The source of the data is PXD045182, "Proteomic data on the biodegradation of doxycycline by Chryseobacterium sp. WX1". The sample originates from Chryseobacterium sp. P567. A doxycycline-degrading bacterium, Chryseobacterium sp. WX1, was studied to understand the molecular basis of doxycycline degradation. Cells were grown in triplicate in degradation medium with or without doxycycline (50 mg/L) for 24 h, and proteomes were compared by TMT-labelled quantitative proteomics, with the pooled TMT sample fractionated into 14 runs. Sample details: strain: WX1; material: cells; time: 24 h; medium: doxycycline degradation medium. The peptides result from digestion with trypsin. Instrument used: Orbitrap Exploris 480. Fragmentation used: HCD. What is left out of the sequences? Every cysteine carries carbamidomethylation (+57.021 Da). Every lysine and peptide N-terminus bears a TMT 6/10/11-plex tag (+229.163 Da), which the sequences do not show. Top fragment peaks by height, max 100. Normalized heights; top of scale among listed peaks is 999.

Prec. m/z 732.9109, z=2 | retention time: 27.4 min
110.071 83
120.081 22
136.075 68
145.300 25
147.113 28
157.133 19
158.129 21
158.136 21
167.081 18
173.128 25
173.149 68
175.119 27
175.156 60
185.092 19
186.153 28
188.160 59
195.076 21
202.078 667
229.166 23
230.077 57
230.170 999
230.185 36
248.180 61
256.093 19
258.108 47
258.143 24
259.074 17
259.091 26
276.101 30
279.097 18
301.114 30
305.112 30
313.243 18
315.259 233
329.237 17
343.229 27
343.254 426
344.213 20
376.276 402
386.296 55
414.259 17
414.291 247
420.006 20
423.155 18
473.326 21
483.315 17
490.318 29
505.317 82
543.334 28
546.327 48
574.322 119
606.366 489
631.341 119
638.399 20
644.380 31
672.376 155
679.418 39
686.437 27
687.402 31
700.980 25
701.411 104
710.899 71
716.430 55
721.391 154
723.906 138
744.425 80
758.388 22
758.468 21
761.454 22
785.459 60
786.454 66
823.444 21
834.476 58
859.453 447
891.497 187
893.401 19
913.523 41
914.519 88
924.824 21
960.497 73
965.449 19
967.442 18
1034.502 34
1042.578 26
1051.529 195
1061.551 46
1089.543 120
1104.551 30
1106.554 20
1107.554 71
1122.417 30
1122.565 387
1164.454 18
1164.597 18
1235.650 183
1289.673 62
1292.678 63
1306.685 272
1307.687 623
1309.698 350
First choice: LACGLDTEK
Estimated probability: 99%
Also possible: none in contention
Modified residues: only the fixed ones
Molecular formula: C57[13C]8H111N13[15N]2O20S
Mass error: +0.9 ppm
Share of listed intensity explained: 53%
Measured neutral mass: 1463.807 Da
Specificity: one end was not made by the enzyme
Order not shown by the fragments: none
Fragment ions:
230.170 intact tag
606.366 y3
859.453 b6
343.254 b1
376.276 y1
1122.565 y8
414.291 b2
315.259 a1
1051.529 y7
891.497 y6
721.391 y4
723.906 p-H2O²⁺
1089.543 b8
631.341 b4
574.322 b3
505.317 y2
744.425 b5
960.497 b7
834.476 y5
386.296 a2
716.430 a5
546.327 a3
1061.551 a8
1034.502 y7-NH3
1104.551 y8-H2O